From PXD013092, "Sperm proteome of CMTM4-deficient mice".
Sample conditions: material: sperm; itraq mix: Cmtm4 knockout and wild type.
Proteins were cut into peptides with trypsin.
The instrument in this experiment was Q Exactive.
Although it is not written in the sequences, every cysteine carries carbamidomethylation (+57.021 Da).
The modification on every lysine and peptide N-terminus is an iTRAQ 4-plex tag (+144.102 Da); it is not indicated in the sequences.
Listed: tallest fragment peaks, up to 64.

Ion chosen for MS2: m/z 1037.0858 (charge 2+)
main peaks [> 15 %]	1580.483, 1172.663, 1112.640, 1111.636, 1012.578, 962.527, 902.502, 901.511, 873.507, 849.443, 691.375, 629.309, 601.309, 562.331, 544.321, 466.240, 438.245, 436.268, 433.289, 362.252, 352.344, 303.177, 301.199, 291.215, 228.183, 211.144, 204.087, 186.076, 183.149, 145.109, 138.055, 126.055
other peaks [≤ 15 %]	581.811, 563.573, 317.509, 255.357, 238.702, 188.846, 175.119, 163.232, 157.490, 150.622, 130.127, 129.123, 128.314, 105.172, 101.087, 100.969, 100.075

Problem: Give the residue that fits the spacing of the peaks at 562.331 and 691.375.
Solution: The separation is 129.044, consistent with glutamate (E) at residue mass 129.043.

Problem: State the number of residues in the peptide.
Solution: It contains 15 residues.

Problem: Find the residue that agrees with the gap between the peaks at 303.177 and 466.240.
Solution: The step is 163.063; tyrosine (Y) has residue mass 163.063 and matches it.

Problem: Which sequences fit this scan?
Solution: SAYYKPLLSAEEAAK
Certainty: confident, 99%
Lower-ranked matches: -

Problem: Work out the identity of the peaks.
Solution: 145.109: whole tag, 183.149: int PL-CO, 211.144: int PL, 291.215: y1, 303.177: b2, 362.252: y2, 433.289: y3, 436.268: int YK, 438.245: a3, 466.240: b3, 544.321: y4-H2O, 562.331: y4, 601.309: a4, 629.309: b4, 691.375: y5, 849.443: y7, 962.527: y8, 1111.636: b7, 1112.640: b7 M+1, 1172.663: y10